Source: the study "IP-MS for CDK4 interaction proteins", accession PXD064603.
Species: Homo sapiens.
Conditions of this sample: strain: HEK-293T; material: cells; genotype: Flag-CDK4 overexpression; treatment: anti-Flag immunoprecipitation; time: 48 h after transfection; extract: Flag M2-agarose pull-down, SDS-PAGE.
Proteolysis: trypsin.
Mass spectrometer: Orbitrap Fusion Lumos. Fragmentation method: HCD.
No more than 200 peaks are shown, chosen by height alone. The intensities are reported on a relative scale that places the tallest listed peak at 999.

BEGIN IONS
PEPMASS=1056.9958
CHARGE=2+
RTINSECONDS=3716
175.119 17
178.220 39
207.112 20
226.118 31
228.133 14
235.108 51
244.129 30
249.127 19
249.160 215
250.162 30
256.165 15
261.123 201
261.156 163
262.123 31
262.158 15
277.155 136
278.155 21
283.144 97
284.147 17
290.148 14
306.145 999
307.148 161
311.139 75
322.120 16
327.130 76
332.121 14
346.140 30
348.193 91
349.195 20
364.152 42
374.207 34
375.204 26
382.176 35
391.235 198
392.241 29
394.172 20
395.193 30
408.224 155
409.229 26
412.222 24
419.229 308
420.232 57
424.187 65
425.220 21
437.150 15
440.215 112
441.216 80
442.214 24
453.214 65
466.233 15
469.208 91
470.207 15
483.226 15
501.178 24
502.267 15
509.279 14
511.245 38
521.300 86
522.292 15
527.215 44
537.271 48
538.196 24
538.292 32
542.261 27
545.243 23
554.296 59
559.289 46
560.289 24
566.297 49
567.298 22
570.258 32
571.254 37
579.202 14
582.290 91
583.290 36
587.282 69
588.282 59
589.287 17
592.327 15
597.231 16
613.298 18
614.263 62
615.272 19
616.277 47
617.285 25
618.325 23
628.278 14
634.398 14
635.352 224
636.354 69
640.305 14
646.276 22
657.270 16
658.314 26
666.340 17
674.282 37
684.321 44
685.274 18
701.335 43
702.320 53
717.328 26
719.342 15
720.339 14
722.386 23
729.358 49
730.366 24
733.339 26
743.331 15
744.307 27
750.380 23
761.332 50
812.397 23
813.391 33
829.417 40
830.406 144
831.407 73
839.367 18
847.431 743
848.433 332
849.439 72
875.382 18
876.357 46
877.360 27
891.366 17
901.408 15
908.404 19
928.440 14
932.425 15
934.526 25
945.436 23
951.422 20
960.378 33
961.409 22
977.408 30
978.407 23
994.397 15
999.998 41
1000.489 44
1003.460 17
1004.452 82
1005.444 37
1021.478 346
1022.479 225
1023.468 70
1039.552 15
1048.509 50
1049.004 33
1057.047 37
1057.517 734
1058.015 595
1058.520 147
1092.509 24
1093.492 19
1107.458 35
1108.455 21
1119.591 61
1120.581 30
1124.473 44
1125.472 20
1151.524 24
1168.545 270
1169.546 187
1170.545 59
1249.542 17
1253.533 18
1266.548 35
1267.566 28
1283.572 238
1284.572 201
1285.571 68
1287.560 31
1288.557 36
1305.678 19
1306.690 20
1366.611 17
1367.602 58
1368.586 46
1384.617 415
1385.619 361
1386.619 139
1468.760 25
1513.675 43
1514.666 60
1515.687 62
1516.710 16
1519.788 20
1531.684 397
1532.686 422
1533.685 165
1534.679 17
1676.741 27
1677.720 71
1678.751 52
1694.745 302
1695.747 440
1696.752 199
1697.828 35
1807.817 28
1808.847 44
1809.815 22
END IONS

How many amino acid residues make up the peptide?
Residues: 17.

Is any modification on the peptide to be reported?
Yes. Mods: propionamide on C10.

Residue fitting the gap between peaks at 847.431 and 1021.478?
Spacing 174.047 -> cysteine (C) with propionamide, residue mass 174.046.

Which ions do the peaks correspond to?
261.16,y2 +NK
408.22,y3 +F
635.35,y5 +NL
750.38,y6 +D
847.43,y7 +P
1021.48,y8 +C[+71.0371]
511.25,y8^2
1168.55,y9 +F
1283.57,y10 +D
1384.62,y11 +T
1531.68,y12 +F
1694.75,y13 +Y
1807.82,y14 +I
306.15,b3 +AAY
419.23,b4 +I
582.29,b5 +Y
729.36,b6 +F
830.41,b7 +T
945.44,b8 +D
1092.51,b9 +F
1266.55,b10 +C[+71.0371]
244.13,y2-NH3
618.33,y5-NH3
829.42,y7-H2O
1003.46,y8-H2O
1004.45,y8-NH3
1151.52,y9-NH3
1366.61,y11-H2O
1367.60,y11-NH3
1513.68,y12-H2O
1514.67,y12-NH3
1676.74,y13-H2O
1677.72,y13-NH3
839.37,y13-NH3^2
812.40,b7-H2O
391.24,a4
554.30,a5
207.11,int(AY-CO)
228.13,int(NL)
235.11,int(AY)
249.16,int(YI-CO)
277.16,int(YI)
283.14,int(YF-CO)
311.14,int(YF)
322.12,int(FC[+71.0371])
327.13,int(PDN)
346.14,int(FTD-H2O)
348.19,int(AYI)
364.15,int(FTD)
375.20,int(NLF)
437.15,int(DFC[+71.0371])
440.22,int(YIY)
501.18,int(C[+71.0371]PDN)
527.22,int(YFTD)
538.20,int(TDFC[+71.0371])
587.28,int(YIYF)
250.16,int(YI-CO) 13C
262.16,y2 13C
284.15,int(YF-CO) 13C
307.15,b3 13C
349.20,int(AYI) 13C
392.24,a4 13C
409.23,y3 13C
420.23,b4 13C
583.29,b5 13C
636.35,y5 13C
730.37,b6 13C
831.41,b7 13C
848.43,y7 13C
849.44,y7 13C2
1022.48,y8 13C
1169.55,y9 13C
1170.55,y9 13C2
1284.57,y10 13C
1285.57,y10 13C2
1385.62,y11 13C
1386.62,y11 13C2
1532.69,y12 13C
1533.69,y12 13C2
1534.68,y12 13C3
1695.75,y13 13C
1696.75,y13 13C2

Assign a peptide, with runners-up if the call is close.
AAYIYFTDFC[+71.0371]PDNLFNK
Est. probability: 0.90

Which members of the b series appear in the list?
b3, b4, b5, b6, b7, b8, b9 and b10.

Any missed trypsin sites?
None.

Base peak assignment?
m/z 306.145 is due to b3, that is, the first 3 residues (AAY), charge 1+.